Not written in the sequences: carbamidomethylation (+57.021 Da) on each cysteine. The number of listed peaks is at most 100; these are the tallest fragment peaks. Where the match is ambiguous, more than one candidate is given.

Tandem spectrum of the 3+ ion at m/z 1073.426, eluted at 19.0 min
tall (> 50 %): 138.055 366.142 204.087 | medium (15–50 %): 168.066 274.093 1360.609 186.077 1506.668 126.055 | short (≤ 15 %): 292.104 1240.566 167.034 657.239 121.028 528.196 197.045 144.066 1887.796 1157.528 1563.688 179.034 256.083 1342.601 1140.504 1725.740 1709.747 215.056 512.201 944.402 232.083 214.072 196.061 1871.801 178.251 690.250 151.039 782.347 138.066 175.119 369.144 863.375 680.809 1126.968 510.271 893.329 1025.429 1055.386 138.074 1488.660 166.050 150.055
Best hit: EEQFN(+2059.73)STFR at M+1
Match confidence: 90%
Molecular formula: C129H201N19O75; Protein: Immunoglobulin heavy constant gamma 2 (IGHG2, P01859); Position in protein: 172-180; Order taken from the database: E1-N5, S6-F8
Peak identities: 138.055 [HexNAc fragment] | 366.142 [HexHexNAc] | 204.087 [HexNAc] | 168.066 [HexNAc-2H2O] | 274.093 [NeuAc-H2O] | 1360.609 [Y1] | 186.077 [HexNAc-H2O] | 1506.668 [Y1+Fuc] | 292.104 [NeuAc] | 657.239 [HexHexNAcNeuAc] | 528.196 [Hex2HexNAc] | 144.066 [HexNAc fragment] | 1887.796 [Y4] | 1157.528 [Y0] | 1563.688 [Y2] | 1725.740 [Y3] | 1709.747 [Y2+Fuc] | 512.201 [HexHexNAcFuc] | 944.402 [Y4²⁺] | 782.347 [Y2²⁺] | 175.119 [y1] | 369.144 [b3-H2O] | 863.375 [Y3²⁺] | 680.809 [Y1²⁺] | 510.271 [y4] | 1025.429 [Y5²⁺]

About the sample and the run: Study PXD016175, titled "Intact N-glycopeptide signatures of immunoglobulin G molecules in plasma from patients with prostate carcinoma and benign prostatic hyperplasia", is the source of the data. Sampled organism(s): Homo sapiens. Recorded for this sample: material: blood plasma, purified IgG; clinical group: prostate carcinoma; extract: HILIC N-glycopeptide enrichment. Protein cleavage by trypsin. Acquisition: HCD on Orbitrap Fusion Lumos.